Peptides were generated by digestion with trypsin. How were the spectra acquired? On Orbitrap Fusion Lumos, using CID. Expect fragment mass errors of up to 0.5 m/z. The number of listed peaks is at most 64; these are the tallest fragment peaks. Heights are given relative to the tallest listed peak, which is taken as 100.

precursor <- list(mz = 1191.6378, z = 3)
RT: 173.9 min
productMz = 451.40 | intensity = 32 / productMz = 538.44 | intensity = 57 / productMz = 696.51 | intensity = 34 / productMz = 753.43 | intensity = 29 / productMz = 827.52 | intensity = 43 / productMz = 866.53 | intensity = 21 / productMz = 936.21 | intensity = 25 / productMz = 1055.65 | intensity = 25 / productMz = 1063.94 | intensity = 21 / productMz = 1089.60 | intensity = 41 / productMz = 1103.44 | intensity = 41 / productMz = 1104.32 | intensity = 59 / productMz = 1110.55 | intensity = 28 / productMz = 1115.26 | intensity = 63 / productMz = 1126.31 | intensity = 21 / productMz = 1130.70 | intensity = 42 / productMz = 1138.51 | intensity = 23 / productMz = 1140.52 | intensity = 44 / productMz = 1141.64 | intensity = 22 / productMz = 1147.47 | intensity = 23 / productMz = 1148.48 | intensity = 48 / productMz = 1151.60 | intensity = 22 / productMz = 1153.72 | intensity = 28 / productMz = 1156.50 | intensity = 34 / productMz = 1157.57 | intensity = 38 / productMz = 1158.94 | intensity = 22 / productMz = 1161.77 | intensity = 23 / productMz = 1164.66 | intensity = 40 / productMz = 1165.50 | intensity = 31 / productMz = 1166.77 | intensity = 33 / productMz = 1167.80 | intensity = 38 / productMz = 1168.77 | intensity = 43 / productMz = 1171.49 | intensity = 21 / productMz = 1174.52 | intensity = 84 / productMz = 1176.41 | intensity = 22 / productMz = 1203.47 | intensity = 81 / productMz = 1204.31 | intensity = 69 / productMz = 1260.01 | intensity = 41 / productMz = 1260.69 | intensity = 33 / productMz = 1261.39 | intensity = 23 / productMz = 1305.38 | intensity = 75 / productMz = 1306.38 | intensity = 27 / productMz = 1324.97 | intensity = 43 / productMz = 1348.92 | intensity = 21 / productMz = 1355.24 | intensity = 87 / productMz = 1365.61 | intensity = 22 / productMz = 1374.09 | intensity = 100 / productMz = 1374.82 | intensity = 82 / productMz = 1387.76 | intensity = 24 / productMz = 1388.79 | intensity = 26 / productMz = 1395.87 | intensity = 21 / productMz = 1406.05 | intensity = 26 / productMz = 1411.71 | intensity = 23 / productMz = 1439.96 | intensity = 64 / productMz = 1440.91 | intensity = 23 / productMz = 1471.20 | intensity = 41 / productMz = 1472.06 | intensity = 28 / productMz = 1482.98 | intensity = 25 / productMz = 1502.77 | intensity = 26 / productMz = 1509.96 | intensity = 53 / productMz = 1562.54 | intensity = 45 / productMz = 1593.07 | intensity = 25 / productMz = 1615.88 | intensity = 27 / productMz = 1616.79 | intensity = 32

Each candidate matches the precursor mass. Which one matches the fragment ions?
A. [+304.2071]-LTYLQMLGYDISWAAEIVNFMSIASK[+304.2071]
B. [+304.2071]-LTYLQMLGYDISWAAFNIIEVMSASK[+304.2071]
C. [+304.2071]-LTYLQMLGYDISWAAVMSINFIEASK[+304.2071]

[+304.2071]-LTYLQMLGYDISWAAFNIIEVMSASK[+304.2071], labeled B. b and y ions with a match: 9 for A, 14 for B and 9 for C.

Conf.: 0.99
Marked peaks: {"y1": 451.40, "y2": 538.44, "y4": 696.51, "y5": 827.52, "y7": 1055.65, "y8": 1168.77, "y10": 1395.87, "b7": 1167.80, "b9": 1387.76, "b10": 1502.77, "b11": 1615.88, "b16++": 1089.60, "b18++": 1203.47, "b19++": 1260.01, "b21++": 1374.09, "b23++": 1482.98, "y14++ or b13-H2O++": 936.21, "b9 isotope": 1388.79, "b11 isotope": 1616.79}